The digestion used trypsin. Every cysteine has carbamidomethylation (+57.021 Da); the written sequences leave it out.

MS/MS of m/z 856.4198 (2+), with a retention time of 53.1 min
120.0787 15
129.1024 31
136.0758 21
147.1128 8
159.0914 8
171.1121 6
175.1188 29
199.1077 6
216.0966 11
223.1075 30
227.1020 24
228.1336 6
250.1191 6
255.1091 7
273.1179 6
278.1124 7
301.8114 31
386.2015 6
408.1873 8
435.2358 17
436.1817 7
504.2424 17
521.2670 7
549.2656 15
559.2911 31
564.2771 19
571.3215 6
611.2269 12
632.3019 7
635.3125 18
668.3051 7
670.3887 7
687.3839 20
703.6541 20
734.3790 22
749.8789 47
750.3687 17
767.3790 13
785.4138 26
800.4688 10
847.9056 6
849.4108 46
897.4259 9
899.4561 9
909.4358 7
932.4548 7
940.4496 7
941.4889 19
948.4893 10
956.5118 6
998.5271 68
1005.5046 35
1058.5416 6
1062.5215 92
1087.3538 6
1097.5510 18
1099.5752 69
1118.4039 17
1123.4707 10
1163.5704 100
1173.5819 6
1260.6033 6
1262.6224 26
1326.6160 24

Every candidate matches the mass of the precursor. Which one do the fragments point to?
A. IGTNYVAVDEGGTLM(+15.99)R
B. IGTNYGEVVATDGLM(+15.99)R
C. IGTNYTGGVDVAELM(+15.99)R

C = IGTNYTGGVDVAELM(+15.99)R.

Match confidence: 0.99
Fragment ions:
  136.0758 immonium Y
  171.1121 b2
  175.1188 y1
  216.0966 TGG internal
  255.1091 GTN-18 internal
  273.1179 GTN internal
  386.2015 b4
  435.2358 y3
  436.1817 GTNY internal
  521.2670 a5
  549.2656 b5
  564.2771 y4
  571.3215 y5-64
  632.3019 b6-18
  635.3125 y5
  670.3887 y6-64
  734.3790 y6
  785.4138 y7-64
  847.9056 prec-17^2
  849.4108 y7
  948.4893 y8
  998.5271 y10-64
  1005.5046 y9
  1062.5215 y10
  1099.5752 y11-64
  1163.5704 y11
  1326.6160 y12